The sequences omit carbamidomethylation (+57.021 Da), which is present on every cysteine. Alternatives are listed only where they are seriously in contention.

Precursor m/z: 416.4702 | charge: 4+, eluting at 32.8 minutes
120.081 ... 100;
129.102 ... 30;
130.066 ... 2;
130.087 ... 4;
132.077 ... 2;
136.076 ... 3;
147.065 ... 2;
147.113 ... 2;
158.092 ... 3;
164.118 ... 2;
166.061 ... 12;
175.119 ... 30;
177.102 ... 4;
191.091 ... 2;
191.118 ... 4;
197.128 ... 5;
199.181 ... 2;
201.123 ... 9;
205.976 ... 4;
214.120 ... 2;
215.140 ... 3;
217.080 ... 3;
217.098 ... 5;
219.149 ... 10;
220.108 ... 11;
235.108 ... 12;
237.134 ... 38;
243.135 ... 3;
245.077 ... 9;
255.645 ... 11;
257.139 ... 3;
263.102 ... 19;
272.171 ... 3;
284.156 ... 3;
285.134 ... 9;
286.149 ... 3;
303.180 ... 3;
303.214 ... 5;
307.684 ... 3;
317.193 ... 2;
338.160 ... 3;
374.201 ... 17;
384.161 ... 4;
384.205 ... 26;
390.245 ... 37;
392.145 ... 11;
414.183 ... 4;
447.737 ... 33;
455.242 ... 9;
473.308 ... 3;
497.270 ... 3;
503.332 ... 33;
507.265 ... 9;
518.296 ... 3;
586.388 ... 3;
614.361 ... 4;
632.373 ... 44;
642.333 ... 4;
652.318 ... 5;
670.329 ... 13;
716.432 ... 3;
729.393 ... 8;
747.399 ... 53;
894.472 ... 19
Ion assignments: 175.119 y1; 303.214 y2; 390.245 y3; 503.332 y4; 632.373 y5; 747.399 y6; 374.201 y6 2+; 894.472 y7; 447.737 y7 2+; 497.270 y8 2+; 237.134 b2; 384.205 b3; 455.242 b4; 670.329 b7; 158.092 y1-NH3; 614.361 y5-H2O; 307.684 y5-H2O 2+; 729.393 y6-H2O; 652.318 b7-H2O; 642.333 a7; 201.123 IS internal; 214.120 GGV internal; 215.140 EI-CO internal; 217.080 DE-CO internal; 235.108 FD-CO internal; 243.135 EI internal; 245.077 DE internal; 257.139 HF-CO internal; 263.102 FD internal; 285.134 HF internal; 392.145 FDE internal; 120.081 immonium F
Peptide matches:
1) VHFATGGVFDEISKR (99%)
PTMs: none; Molecular formula: C75H115N21O22; Monoisotopic mass: 1661.8526 Da; Bonds covered: 11 of 14; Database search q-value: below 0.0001; Precursor neutral mass: 1661.852 Da

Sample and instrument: Digestion: trypsin. MS/MS on Q Exactive HF, fragmentation by HCD.